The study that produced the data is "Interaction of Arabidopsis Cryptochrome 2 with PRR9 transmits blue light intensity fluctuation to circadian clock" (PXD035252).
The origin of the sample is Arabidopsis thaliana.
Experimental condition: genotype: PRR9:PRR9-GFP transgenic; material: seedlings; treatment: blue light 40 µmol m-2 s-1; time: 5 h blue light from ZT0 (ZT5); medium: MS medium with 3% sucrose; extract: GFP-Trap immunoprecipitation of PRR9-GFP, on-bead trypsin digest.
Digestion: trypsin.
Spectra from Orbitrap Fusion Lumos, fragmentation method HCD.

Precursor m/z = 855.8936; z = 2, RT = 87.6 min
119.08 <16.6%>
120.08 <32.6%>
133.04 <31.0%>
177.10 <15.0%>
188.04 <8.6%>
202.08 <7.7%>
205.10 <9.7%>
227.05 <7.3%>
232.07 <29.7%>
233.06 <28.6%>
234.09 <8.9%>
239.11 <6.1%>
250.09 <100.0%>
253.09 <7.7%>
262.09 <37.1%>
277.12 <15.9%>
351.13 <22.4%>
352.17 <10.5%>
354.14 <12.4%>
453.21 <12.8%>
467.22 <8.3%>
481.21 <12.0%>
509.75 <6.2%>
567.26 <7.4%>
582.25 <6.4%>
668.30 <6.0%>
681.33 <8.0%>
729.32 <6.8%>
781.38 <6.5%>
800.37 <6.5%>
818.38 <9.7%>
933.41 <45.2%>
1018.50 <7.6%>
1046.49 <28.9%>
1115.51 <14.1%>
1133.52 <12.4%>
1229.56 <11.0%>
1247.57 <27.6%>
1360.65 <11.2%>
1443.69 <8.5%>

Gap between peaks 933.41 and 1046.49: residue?
For a gap of 113.08, the match is leucine or isoleucine (L/I), with residue mass 113.08.

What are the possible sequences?
1. GFFEVTHDISNLTC[Carbamidomethyl]A | secure

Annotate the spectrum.
y2+ at 250.09, y3+ at 351.13, b2+ at 205.10, b3+ at 352.17, b4+ at 481.21, b6+ at 681.33, b7+ at 818.38, b8+ at 933.41, b9+ at 1046.49, b10+ at 1133.52, b11+ at 1247.57, b12+ at 1360.65, y2-H2O+ at 232.07, b7-H2O+ at 800.37, b10-H2O+ at 1115.51, b11-H2O+ at 1229.56, b13-H2O+ at 1443.69, a2+ at 177.10, a4+ at 453.21, a9+ at 1018.50, internal SN at 202.08, internal TC[Carbamidomethyl]-CO at 234.09, internal TH at 239.11, internal HD at 253.09, internal TC[Carbamidomethyl] at 262.09, internal FE at 277.12, internal THD at 354.14, internal EVTH at 467.22, imm(F) at 120.08, imm(C(cam)) at 133.04